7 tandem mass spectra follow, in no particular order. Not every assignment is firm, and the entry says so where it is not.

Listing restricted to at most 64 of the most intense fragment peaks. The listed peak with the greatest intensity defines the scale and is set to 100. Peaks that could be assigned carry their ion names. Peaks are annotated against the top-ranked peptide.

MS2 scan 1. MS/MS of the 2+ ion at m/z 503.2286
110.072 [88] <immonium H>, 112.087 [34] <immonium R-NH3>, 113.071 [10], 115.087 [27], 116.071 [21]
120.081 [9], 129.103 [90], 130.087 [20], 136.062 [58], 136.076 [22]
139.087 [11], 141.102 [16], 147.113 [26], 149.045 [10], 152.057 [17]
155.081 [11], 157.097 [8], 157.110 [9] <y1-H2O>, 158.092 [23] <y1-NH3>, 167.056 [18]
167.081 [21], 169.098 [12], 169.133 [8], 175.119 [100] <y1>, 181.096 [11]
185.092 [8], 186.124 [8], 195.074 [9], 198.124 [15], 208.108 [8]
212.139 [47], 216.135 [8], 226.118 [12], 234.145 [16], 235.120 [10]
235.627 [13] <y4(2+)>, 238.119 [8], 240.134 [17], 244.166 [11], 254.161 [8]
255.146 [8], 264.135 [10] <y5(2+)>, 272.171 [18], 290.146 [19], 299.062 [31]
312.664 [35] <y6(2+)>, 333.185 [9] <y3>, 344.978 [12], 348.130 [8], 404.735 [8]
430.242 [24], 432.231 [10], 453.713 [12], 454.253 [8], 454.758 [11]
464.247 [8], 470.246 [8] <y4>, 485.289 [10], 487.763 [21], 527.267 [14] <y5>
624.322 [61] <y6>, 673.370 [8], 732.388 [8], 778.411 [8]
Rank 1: T(ph)SLPGHGTR, tentative, 55%; or TS(ph)LPGHGTR, tentative, 40%

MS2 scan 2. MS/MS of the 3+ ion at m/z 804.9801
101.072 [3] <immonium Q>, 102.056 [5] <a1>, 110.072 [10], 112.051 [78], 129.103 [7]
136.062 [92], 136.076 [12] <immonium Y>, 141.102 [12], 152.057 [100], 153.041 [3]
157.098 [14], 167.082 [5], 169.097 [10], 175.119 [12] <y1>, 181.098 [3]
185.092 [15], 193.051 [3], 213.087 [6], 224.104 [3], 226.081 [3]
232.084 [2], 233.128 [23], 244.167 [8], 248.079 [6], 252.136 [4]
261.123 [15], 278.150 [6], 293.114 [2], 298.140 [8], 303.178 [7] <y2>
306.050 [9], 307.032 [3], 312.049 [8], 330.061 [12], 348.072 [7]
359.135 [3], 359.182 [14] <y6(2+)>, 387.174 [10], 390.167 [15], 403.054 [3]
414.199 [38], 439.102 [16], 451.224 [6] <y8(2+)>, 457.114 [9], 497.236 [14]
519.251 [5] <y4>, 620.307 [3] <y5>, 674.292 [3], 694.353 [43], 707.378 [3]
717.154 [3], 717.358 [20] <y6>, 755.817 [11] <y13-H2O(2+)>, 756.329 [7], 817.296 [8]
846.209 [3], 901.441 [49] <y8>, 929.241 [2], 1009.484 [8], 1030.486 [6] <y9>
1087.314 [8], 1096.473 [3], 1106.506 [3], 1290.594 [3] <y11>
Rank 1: ERSS(ph)DETAS(ph)PYEPSPTSEQR, speculative, 30%; or ERS(ph)SDETAS(ph)PYEPSPTSEQR, speculative, 25%; or ERSSDET(ph)AS(ph)PYEPSPTSEQR, speculative, 15%; or ERS(ph)S(ph)DETASPYEPSPTSEQR, speculative, 10%

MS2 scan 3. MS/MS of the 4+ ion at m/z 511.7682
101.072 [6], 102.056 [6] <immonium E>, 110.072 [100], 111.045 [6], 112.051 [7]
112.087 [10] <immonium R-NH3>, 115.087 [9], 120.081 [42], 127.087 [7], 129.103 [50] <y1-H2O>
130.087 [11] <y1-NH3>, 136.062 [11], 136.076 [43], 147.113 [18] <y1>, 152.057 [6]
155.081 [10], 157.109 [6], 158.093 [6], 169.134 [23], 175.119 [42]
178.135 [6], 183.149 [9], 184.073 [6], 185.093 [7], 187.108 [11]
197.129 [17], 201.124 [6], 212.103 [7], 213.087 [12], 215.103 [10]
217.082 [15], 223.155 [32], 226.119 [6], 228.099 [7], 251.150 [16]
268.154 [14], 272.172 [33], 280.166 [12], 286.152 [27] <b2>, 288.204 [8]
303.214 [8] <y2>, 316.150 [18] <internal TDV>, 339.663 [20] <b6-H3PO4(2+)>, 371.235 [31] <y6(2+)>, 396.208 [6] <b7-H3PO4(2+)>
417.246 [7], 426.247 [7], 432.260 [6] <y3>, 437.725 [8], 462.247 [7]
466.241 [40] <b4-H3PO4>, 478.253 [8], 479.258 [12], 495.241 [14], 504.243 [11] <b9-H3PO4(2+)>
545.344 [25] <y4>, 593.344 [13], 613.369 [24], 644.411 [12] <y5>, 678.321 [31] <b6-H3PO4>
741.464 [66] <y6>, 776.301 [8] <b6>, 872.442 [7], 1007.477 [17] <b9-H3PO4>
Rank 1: REPT(ph)PDLTDVVPVIERK, firm, 99%
Formula: C86H147N24O31P; Share of listed intensity explained: 39%

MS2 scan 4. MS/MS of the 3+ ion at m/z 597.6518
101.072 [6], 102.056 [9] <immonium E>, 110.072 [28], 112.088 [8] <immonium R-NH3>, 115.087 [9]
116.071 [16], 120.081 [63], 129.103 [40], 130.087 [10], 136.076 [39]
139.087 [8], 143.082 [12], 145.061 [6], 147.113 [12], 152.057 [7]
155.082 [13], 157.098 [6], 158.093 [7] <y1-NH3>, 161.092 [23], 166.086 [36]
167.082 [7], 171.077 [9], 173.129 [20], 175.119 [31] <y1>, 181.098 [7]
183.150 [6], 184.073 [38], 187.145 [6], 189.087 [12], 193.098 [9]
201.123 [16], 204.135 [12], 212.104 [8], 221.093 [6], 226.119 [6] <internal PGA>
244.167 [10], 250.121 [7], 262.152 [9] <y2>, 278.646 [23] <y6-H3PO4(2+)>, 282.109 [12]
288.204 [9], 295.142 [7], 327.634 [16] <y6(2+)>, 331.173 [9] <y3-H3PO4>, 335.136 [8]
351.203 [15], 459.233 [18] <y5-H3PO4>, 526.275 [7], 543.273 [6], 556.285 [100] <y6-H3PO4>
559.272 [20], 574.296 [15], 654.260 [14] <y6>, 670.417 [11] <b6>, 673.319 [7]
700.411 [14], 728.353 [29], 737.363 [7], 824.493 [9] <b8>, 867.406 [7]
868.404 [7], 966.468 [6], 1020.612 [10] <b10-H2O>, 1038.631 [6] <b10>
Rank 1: KLEVLSPGLTVPGAS(ph)SR, good, 85%; or KLEVLSPGLTVPGASS(ph)R, speculative, 10%
Formula: C75H132N21O27P; Share of listed intensity explained: 30%

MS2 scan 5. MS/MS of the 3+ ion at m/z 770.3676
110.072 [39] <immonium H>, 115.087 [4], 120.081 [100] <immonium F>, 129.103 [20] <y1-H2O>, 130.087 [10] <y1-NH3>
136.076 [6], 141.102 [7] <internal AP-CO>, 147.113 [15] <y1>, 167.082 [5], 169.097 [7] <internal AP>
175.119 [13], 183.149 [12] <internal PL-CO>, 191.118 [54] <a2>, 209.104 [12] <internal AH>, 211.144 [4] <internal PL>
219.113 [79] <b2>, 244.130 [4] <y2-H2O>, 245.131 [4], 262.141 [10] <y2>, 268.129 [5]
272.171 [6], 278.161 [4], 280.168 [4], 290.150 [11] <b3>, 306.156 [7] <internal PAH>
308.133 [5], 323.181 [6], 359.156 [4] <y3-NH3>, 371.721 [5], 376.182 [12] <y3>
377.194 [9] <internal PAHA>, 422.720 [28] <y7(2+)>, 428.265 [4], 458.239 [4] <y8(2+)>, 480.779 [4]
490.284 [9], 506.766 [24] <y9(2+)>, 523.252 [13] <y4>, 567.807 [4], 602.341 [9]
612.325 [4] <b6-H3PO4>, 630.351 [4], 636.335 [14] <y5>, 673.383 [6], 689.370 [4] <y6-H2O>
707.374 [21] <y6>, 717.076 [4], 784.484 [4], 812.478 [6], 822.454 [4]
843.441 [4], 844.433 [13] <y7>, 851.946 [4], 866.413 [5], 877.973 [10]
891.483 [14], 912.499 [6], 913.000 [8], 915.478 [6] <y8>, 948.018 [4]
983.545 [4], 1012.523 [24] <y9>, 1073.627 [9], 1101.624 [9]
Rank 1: FAAPS(ph)RPLS(ph)PLPAHALFNDK, firm, 99%
Formula: C100H155N27O32P2; Share of listed intensity explained: 74%

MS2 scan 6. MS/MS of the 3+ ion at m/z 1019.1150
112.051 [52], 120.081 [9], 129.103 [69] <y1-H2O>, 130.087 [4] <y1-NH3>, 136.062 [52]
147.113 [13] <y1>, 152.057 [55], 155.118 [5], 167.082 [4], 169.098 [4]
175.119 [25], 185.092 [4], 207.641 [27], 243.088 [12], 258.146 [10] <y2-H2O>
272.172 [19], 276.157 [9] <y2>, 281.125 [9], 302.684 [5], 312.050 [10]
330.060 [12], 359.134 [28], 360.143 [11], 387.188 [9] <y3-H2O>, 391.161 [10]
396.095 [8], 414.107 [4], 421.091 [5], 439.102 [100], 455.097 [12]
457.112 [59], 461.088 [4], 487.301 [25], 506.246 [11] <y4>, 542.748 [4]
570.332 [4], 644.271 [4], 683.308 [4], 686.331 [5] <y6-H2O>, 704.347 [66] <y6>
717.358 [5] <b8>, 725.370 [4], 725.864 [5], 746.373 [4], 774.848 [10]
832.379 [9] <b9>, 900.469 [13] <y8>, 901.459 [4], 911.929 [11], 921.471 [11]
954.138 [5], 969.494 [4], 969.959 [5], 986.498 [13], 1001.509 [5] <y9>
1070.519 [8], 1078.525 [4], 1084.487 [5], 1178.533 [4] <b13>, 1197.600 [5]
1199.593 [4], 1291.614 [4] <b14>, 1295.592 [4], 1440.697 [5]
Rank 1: KAASTNGSDSSATLKAS(ph)TES(ph)TPVPTTEEK, speculative, 30%; or KAASTNGSDSSATLKAST(ph)ES(ph)TPVPTTEEK, speculative, 25%; or KAASTNGSDSSATLKAS(ph)T(ph)ESTPVPTTEEK, speculative, 15%; or KAASTNGSDSSATLKASTES(ph)T(ph)PVPTTEEK, speculative, 10%

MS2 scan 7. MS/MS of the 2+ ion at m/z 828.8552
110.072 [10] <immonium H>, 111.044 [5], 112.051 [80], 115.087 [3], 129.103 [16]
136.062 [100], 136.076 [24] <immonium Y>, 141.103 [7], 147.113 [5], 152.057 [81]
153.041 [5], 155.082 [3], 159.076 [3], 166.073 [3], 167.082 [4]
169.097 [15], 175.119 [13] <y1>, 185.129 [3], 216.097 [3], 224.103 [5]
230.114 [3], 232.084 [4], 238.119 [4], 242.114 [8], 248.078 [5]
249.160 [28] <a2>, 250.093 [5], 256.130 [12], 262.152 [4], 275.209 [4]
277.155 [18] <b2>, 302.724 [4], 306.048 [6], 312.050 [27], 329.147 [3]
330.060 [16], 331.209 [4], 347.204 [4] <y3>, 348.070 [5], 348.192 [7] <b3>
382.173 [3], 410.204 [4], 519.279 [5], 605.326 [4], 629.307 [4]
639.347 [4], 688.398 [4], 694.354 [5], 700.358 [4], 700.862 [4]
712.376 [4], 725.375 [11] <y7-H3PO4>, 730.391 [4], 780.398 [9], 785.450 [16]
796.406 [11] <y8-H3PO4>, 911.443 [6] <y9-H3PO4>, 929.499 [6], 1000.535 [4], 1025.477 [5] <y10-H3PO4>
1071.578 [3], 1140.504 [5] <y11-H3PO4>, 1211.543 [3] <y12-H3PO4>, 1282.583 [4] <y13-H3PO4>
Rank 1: YLAADNDAAS(ph)THTAR, fair, 65%; or YLAADNDAAST(ph)HTAR, speculative, 30%

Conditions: Species sampled: Neurospora crassa. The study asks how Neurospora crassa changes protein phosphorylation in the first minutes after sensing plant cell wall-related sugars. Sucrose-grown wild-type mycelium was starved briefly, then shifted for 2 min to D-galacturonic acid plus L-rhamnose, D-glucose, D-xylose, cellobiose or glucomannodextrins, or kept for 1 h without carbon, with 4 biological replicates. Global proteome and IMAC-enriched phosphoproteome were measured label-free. The enzyme used for digestion was trypsin. What were the spectra measured on? Q Exactive.